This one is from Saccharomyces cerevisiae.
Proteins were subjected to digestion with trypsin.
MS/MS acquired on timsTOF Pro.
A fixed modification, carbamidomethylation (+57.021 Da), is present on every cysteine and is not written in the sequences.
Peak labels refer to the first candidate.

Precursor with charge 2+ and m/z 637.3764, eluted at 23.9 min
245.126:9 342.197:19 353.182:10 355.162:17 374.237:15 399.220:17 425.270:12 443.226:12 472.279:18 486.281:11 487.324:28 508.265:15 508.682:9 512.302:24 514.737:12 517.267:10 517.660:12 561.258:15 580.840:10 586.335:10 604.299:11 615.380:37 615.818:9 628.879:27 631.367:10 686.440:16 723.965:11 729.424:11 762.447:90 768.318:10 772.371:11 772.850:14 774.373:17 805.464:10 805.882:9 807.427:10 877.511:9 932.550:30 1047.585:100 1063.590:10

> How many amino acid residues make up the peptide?
Peptide length = 12 residues.

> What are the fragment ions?
374.237 = y4 | 487.324 = y5 +I | 615.380 = y6 +Q | 762.447 = y7 +F | 932.550 = y9 +GI | 1047.585 = y10 +D | 580.840 = y11^2 +L | 342.197 = b3 +ILD | 399.220 = b4 +G | 512.302 = b5 +I

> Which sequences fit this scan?
ILDGIFQIAGVK
Certainty: 0.99

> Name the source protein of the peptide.
Histidine--tRNA ligase, mitochondrial (HTS1, P07263), residues 215 to 226.